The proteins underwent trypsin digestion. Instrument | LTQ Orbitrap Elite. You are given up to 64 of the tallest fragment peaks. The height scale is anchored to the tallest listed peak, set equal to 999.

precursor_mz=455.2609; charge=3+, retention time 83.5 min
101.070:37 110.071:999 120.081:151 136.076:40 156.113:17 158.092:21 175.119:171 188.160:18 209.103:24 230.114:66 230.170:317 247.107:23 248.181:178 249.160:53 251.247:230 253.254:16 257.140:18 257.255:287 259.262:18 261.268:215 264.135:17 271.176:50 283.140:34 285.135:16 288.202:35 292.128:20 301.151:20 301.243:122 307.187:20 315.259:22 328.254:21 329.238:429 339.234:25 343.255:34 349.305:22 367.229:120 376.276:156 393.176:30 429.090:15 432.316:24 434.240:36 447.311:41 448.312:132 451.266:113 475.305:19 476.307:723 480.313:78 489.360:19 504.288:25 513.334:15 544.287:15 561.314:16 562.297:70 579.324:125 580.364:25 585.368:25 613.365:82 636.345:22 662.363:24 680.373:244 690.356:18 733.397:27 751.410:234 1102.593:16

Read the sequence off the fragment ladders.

Given a precursor m/z of 455.2609 and a charge of 3+, the neutral mass equals 1362.761 Da.

With water plus a proton (19.018) as the starting point, the y ladder from the C-terminus reads:
y1 175.119: +156.101 = R
y2 288.202: +113.083 = L/I
y3 451.266: +163.064 = Y
y4 579.324: +128.058 = Q
y5 680.373: +101.049 = T
y6 751.410: +71.037 = A
End of the y ladder to MH+: 612.36 = residues left unassigned

With a proton (1.007) as the starting point, the b ladder from the N-terminus reads:
b1 329.238: +328.231 = V with the terminal +229.16
b2 476.307: +147.069 = F
b3 613.365: +137.058 = H

The peptide assignment is (tmt)-VFHATQYIR, for which the calculated mass is 1362.761 Da. Caveat: nothing in these steps tells L from I.

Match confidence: 0.99
Interpreted peaks:
- 110.071: imm. H
- 476.307: b2
- 329.238: b1
- 230.170: intact tag
- 680.373: y5
- 751.410: y6
- 175.119: y1
- 120.081: imm. F
- 448.312: a2
- 579.324: y4
- 301.243: a1
- 451.266: y3
- 613.365: b3
- 562.297: y4-NH3
- 230.114: int(TQ)
- 271.176: y2-NH3
- 136.076: imm. Y
- 101.070: imm. Q
- 434.240: y3-NH3
- 288.202: y2
- 283.140: int(ATQ-H2O)
- 393.176: int(TQY)
- 733.397: y6-H2O
- 585.368: a3
- 662.363: y5-H2O
- 209.103: int(HA)
- 158.092: y1-NH3
- 301.151: int(ATQ)
- 292.128: int(QY)
- 307.187: b3^2
- 257.140: int(FH-CO)
- 264.135: int(QY-CO)
- 285.135: int(FH)
- 561.314: y4-H2O